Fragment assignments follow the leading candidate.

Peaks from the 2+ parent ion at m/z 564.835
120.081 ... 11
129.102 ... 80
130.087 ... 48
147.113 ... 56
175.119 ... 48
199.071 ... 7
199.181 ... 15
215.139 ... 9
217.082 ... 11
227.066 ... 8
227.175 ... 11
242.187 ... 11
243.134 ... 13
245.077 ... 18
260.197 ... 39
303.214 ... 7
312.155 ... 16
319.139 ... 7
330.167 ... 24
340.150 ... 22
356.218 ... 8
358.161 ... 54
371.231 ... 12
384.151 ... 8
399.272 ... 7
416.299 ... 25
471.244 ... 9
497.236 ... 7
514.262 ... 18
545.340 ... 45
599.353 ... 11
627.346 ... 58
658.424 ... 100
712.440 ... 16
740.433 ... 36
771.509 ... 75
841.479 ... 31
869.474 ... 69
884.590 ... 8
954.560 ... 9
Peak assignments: 129.102 y_1-H2O, 130.087 y_1-NH3, 147.113 y_1, 199.181 int. LL-CO, 215.139 int. EL-CO, 217.082 int. DE-CO, 227.066 int. DE-H2O, 227.175 int. LL, 242.187 y_2-H2O, 243.134 int. EL, 245.077 int. DE, 260.197 y_2, 330.167 a_3, 340.150 b_3-H2O, 356.218 int. ELL, 358.161 b_3, 371.231 y_3-H2O, 471.244 b_4, 545.340 y_4, 658.424 y_5, 712.440 a_6, 740.433 b_6, 771.509 y_6, 841.479 a_7, 869.474 b_7
Likeliest peptide: LDELLRELK, probability 0.70; alternatively EDIRELILK, probability 0.30

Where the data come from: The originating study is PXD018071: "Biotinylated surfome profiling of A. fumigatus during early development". Sample origin: Aspergillus fumigatus CEA10. Enzyme: trypsin. The experiment used Q Exactive HF as its mass spectrometer.